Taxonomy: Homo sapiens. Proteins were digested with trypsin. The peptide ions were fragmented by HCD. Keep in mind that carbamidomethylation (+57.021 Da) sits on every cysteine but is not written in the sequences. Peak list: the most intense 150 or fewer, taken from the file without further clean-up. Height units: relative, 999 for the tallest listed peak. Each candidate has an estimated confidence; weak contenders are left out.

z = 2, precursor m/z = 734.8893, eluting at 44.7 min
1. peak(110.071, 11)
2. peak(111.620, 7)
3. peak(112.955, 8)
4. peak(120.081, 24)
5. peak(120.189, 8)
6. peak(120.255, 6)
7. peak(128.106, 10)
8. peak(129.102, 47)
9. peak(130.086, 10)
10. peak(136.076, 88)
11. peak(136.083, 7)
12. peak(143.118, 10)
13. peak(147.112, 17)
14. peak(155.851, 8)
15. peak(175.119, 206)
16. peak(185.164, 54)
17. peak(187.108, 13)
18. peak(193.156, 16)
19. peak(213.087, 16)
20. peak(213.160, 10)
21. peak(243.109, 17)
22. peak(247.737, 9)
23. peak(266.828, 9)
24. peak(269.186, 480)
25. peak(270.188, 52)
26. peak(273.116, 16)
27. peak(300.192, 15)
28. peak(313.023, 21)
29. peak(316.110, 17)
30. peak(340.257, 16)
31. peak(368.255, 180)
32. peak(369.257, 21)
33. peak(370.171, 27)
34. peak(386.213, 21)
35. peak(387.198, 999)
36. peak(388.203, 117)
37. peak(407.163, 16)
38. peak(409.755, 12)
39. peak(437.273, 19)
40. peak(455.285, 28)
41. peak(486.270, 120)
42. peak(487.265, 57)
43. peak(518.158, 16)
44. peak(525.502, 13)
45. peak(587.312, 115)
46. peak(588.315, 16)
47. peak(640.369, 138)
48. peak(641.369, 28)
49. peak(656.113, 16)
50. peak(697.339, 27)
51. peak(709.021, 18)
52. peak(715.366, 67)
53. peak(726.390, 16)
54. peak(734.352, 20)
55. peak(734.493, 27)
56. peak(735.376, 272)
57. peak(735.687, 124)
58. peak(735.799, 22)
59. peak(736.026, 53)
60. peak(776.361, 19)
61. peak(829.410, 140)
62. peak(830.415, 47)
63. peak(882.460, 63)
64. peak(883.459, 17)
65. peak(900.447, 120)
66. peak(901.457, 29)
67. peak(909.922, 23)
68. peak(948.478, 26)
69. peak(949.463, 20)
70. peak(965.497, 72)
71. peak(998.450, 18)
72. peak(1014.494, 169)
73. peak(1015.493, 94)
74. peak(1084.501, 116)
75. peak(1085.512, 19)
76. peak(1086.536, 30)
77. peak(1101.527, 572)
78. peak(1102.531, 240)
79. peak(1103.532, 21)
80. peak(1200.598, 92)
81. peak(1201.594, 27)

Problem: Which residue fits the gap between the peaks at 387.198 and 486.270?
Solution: For a gap of 99.072, the match is valine (V), with residue mass 99.068.

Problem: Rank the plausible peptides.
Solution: [Acetyl]-LLVSNANQTVPDR, probability 0.99

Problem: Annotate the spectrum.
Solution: 128.106: a1+, 175.119: y1+, 185.164: LV-CO internal, 187.108: VS internal, 213.087: PD internal, 213.160: LV internal, 243.109: NQ internal, 269.186: b2+, 270.188: b2+ iso1, 273.116: y2-NH3+, 300.192: LVS internal, 340.257: a3+, 368.255: b3+, 369.257: b3+ iso1, 370.171: y3-NH3+, 387.198: y3+, 388.203: y3+ iso1, 437.273: b4-H2O+, 455.285: b4+, 486.270: y4+, 587.312: y5+, 588.315: y5+ iso1, 640.369: b6+, 641.369: b6+ iso1, 715.366: y6+, 726.390: prec-NH3++, 829.410: y7+, 830.415: y7+ iso1, 882.460: b8+, 883.459: b8+ iso1, 900.447: y8+, 901.457: y8+ iso1, 965.497: b9-H2O+, 1014.494: y9+, 1015.493: y9+ iso1, 1084.501: y10-NH3+, 1085.512: y10-NH3+ iso1, 1101.527: y10+, 1102.531: y10+ iso1, 1103.532: y10+ iso2, 1200.598: y11+, 1201.594: y11+ iso1

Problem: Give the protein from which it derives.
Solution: E3 ubiquitin-protein ligase RNF146 (RNF146, Q9NTX7), residues 313 to 325.